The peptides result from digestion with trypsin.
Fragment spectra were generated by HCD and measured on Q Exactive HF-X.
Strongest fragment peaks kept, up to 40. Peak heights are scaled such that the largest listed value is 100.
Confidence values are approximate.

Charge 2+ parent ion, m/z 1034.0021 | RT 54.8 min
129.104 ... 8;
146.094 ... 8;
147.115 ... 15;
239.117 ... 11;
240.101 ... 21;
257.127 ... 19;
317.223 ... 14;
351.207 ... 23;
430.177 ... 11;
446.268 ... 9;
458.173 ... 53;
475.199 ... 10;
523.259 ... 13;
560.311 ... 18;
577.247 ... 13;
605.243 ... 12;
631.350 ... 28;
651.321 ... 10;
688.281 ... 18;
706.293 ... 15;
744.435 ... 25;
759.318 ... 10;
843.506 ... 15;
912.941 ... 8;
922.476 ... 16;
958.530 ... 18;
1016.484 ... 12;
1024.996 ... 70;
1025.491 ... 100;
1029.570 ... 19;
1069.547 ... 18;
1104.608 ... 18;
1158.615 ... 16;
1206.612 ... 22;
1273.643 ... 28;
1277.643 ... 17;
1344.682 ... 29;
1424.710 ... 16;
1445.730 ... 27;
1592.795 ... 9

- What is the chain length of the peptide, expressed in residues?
  Length: 18 residues.

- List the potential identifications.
  1. QQW[Dioxidation]FTADEADVLANEGLK [0.90]

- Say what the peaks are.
  147.115 y(1), 317.223 y(3), 446.268 y(4), 560.311 y(5), 631.350 y(6), 744.435 y(7), 843.506 y(8), 958.530 y(9), 1029.570 y(10), 1158.615 y(11), 1273.643 y(12), 1344.682 y(13), 1445.730 y(14), 1592.795 y(15), 257.127 b(2), 475.199 b(3), 129.104 y(1)-H2O, 239.117 b(2)-H2O, 240.101 b(2)-NH3, 458.173 b(3)-NH3, 605.243 b(4)-NH3, 706.293 b(5)-NH3, 1024.996 p-H2O 2+, 1025.491 p-NH3 2+

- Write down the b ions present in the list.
  b2 and b3.

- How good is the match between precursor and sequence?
  By calculation the m/z is 1033.9869, which means an error of +14.7 ppm.

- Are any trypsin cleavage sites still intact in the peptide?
  The peptide contains none.

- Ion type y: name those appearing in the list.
  y1, y3, y4, y5, y6, y7, y8, y9, y10, y11, y12, y13, y14 and y15.